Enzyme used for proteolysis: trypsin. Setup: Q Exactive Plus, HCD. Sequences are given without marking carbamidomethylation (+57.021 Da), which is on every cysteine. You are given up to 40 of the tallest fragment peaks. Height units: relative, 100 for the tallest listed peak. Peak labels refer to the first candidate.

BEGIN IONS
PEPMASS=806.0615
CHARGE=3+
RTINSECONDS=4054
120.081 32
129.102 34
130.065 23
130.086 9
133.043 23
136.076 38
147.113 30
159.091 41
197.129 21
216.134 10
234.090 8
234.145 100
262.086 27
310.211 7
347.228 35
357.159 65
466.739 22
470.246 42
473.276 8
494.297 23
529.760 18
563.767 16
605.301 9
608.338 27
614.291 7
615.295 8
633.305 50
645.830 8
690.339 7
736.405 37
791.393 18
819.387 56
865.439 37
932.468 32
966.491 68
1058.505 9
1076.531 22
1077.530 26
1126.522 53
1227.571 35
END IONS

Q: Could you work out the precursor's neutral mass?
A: It is 2415.163 Da, since (m/z − 1.00728) × 3 gives that value.

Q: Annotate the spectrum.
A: 147.113 (y1 +K), 234.145 (y2 +S), 347.228 (y3 +I), 494.297 (y4 +F), 608.338 (y5 +N), 736.405 (y6 +Q), 865.439 (y7 +E), 966.491 (y8 +T), 1126.522 (y9 +C), 563.767 (y9²⁺), 1227.571 (y10 +T), 614.291 (y10²⁺), 357.159 (b3 +CPV), 470.246 (b4 +L), 633.305 (b5 +Y), 819.387 (b6 +W), 932.468 (b7 +L), 1076.531 (b9 +SG), 129.102 (y1-H2O), 130.086 (y1-NH3), 216.134 (y2-H2O), 690.339 (y12-H2O²⁺), 615.295 (b5-H2O), 1058.505 (b9-H2O), 133.043 (a1), 791.393 (a6), 197.129 (int PV), 234.090 (int TC-CO), 262.086 (int TC), 310.211 (int PVL), 473.276 (int PVLY), 120.081 (imm F), 136.076 (imm Y), 159.091 (imm W), 1077.530 (b9 iso1)

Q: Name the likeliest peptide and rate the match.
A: CPVLYWLSGLTCTEQNFISK
How sure: 0.99

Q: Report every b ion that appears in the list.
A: b3, b4, b5, b6, b7 and b9.

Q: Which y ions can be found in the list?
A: y1, y2, y3, y4, y5, y6, y7, y8, y9 and y10.

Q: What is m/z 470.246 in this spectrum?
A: m/z 470.246 is b4: the first 4 residues (CPVL), charge 1+.

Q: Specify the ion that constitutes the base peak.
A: For m/z 234.145, the assignment is y2: the last 2 residues (SK), charge 1+.